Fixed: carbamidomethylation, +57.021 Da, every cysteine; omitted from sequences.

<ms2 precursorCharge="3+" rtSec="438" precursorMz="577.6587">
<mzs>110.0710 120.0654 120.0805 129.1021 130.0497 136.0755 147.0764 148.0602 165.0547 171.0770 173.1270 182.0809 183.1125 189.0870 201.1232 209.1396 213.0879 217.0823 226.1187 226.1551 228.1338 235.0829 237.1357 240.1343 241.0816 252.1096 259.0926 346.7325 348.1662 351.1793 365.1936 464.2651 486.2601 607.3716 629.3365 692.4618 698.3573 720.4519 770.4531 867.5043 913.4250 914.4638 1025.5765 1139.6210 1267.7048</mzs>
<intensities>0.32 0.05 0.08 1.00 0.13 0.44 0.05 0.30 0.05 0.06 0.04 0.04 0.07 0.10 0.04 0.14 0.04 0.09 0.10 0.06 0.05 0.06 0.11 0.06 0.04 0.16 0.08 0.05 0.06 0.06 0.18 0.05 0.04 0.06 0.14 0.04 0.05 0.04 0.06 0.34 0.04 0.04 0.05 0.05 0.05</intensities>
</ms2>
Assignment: INHVKNGTPKRPGAIE (prob. 99%)
Mods: none | Monoisotopic mass: 1729.9588 Da | Precursor error: -2.6 ppm | Intensity explained: 37% | Bonds covered: 9 of 15 | Precursor neutral mass: 1729.954 Da
Assignments: 110.0710 imm H | 130.0497 y1-18 | 148.0602 y1 | 226.1187 internal PGA | 228.1338 b2 | 348.1662 b3-17 | 351.1793 internal NHV | 365.1936 b3 | 464.2651 b4 | 486.2601 y5 | 607.3716 internal PKRPGA | 770.4531 y7 | 867.5043 y8 | 1025.5765 y10 | 1139.6210 y11 | 1267.7048 y12

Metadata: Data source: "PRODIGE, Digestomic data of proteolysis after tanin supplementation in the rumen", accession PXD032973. Taxonomy: Medicago x varia. Peptides from in vitro digestion extracted as in published meat-digestion protocol; identification by high-resolution LC-MS/MS (LTQ Orbitrap Velos, Q Exactive HF), label-free quantitation of peptidomic and proteomic data. Which protease was used? None; the peptides were measured undigested.